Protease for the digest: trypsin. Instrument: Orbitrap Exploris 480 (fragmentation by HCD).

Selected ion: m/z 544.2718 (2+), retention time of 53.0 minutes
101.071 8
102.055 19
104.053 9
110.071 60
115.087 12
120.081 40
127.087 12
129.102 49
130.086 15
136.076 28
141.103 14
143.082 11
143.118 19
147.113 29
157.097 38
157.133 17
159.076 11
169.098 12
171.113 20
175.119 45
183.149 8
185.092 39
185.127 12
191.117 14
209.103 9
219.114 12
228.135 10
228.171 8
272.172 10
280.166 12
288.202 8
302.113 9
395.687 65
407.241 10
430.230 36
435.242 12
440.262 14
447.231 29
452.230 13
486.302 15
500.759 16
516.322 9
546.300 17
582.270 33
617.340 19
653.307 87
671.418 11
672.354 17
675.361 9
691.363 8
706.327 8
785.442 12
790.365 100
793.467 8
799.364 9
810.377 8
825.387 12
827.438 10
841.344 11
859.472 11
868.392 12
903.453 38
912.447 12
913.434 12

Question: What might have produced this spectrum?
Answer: SPIHAFMER [0.99]

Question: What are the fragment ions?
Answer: 175.119 y1 | 582.270 y4 | 653.307 y5 | 790.365 y6 | 395.687 y6^2 | 903.453 y7 | 452.230 y7^2 | 500.759 y8^2 | 185.092 b2 | 280.166 b3-H2O | 157.097 a2 | 191.117 internal AF-CO | 209.103 internal HA | 219.114 internal AF | 102.055 Imm-E | 104.053 Imm-M | 110.071 Imm-H | 120.081 Imm-F

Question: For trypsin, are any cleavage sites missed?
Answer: Count: 0.

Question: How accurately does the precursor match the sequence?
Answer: The error is +0.9 ppm relative to the theoretical m/z of 544.2713.